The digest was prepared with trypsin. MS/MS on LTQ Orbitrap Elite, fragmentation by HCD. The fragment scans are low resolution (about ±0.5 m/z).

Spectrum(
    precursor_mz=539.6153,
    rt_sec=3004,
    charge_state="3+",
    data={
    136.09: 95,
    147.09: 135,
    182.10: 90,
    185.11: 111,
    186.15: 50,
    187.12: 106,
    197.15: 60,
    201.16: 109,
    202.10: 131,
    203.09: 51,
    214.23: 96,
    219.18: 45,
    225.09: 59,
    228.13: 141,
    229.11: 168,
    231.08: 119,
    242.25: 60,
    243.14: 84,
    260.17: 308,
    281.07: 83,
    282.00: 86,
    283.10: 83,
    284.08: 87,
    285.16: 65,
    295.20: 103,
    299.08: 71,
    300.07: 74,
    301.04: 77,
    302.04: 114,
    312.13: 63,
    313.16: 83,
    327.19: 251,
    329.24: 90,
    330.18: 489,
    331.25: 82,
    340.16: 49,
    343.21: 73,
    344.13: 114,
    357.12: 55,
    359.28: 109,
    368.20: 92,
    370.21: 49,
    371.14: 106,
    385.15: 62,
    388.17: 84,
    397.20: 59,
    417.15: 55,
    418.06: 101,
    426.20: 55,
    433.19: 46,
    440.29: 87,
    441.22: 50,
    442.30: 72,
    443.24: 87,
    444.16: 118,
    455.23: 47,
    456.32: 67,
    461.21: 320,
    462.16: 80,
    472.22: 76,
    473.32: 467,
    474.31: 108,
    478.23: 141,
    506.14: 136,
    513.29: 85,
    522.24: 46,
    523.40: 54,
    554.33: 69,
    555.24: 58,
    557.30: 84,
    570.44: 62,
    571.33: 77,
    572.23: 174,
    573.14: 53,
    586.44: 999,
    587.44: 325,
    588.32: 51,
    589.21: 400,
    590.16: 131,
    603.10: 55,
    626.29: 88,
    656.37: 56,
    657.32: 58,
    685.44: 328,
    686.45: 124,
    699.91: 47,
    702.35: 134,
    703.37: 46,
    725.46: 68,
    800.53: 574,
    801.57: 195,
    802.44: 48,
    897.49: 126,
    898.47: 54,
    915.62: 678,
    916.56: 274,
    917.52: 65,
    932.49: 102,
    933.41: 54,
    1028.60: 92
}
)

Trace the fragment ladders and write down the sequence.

Since the precursor at m/z 539.6153 has charge 3+, its neutral mass is 1615.824 Da.

From a start of water plus a proton (19.018), the y ions read from the C-terminal end:
y1 147.09: +128.07 = K/Q
y2 260.17: +113.08 = L/I
y3 359.28: +99.11 = V
y4 473.32: +114.04 = N
y5 586.44: +113.12 = L/I
y6 685.44: +99.00 = V
y7 800.53: +115.09 = D
y8 915.62: +115.09 = D
y9 1028.60: +112.98 = L/I
From the end of the y ladder to the whole peptide (MH+): 588.23 = a gap that this step does not resolve

The b series goes from the N-terminus, and its starting value is a proton (1.007):
b2 202.10: +201.09 = a gap that fits N + S (order open)
b3 330.18: +128.08 = K/Q
b4 461.21: +131.03 = M
b5 589.21: +128.00 = K/Q
b6 702.35: +113.14 = L/I
b8 932.49: +230.14 = a gap that fits D + D, or E + T, or M + V (order open)

Result: [201.09 Da](K/Q)M(K/Q)LDDVLNVL(K/Q), incomplete where a mass is shown. Any L could be I.

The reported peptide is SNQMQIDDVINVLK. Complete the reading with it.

201.09: SN, 201.075 by calculation
Whole peptide: calculated 1615.824 Da, measured 1615.824.

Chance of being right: 99%
Ions assigned: y1 147.09, y2 260.17, y3 359.28, y4 473.32, y5 586.44, y6 685.44, y7 800.53, y8 915.62, y9 1028.60, b2 202.10, b3 330.18, b4 461.21, b5 589.21, b6 702.35, b8 932.49, y2-H2O 242.25, y4-NH3 456.32, y8-H2O 897.49, b2-NH3 185.11, b3-H2O 312.13, b3-NH3 313.16, b4-H2O 443.24, b4-NH3 444.16, b5-H2O 571.33, b5-NH3 572.23, a4 433.19, b4 isotope 462.16, y4 isotope 474.31, b5-NH3 isotope 573.14, y5 isotope 587.44, b5 isotope 590.16, y6 isotope 686.45, b6 isotope 703.37, y7 isotope 801.57, y8 isotope 916.56, b8 isotope 933.41